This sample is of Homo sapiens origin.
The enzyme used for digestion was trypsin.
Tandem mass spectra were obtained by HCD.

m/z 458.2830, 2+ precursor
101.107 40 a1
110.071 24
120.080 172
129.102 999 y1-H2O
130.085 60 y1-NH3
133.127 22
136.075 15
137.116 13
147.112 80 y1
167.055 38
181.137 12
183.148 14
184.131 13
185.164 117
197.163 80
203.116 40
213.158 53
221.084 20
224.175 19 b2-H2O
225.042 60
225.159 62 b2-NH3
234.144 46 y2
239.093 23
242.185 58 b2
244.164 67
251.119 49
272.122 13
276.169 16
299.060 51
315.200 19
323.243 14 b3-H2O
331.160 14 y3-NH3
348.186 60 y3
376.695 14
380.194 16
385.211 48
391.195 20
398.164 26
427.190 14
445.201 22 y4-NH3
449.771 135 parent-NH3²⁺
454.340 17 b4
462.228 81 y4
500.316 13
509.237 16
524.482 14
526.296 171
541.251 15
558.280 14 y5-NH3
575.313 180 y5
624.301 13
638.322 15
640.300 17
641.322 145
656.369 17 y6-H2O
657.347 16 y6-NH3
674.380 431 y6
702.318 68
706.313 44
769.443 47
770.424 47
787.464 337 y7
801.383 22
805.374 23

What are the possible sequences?
#1 KLVLNNSK (firm)

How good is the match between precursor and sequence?
Error -3.8 ppm vs. calculated m/z 458.2847.

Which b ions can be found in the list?
b2 and b4.

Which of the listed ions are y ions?
y1, y2, y3, y4, y5, y6 and y7.

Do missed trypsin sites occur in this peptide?
1 (after K1).